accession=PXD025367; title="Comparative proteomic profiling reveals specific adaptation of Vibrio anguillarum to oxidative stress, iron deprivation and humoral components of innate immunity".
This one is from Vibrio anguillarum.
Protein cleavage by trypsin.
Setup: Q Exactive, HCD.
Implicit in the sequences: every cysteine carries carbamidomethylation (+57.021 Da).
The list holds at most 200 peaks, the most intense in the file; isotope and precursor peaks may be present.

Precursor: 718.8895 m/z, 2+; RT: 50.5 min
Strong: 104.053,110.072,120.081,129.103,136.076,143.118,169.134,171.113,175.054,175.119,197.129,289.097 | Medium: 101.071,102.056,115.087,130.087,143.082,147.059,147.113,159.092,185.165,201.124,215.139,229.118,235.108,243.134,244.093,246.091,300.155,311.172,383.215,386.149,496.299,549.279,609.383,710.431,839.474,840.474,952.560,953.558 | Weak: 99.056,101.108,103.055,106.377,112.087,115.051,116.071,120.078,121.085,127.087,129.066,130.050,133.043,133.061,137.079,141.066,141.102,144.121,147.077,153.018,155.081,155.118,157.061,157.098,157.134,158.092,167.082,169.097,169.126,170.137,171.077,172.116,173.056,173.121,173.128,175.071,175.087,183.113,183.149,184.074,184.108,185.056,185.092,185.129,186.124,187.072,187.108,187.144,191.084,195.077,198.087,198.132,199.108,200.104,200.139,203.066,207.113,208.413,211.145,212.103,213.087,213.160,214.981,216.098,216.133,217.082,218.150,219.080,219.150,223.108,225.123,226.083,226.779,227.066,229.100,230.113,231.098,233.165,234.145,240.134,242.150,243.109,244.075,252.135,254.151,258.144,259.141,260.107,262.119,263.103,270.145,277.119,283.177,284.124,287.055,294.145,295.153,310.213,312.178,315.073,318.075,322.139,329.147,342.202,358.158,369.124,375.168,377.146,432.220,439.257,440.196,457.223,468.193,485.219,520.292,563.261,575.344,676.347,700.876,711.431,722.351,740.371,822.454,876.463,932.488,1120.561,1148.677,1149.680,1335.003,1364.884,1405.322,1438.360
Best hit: [Carbamyl]-MNPVIETILAHR (prob. 80%)
Precursor neutral mass: 1435.764 Da
Fragment annotation:
| m/z | ion |
|---|---|
| 104.053 | immonium M |
| 175.119 | y1 |
| 175.054 | b1 |
| 110.072 | immonium H |
| 289.097 | b2 |
| 952.560 | y8 |
| 147.059 | a1 |
| 102.056 | immonium E |
| 839.474 | y7 |
| 710.431 | y6 |
| 383.215 | y3 |
| 953.558 | y8+i |
| 386.149 | b3 |
| 311.172 | int NPV |
| 840.474 | y7+i |
| 496.299 | y4 |
| 609.383 | y5 |
| 158.092 | y1-NH3 |
| 457.223 | a4 |
| 112.087 | immonium R-NH3 |
| 310.213 | int PVI |
| 468.193 | b4-NH3 |
| 711.431 | y6+i |
| 1148.677 | y10 |
| 1149.680 | y10+i |
| 485.219 | b4 |
| 439.257 | int PVIE |
| 295.153 | y2-NH3 |
| 369.124 | b3-NH3 |
| 342.202 | int VIE |
| 822.454 | y7-NH3 |
| 358.158 | a3 |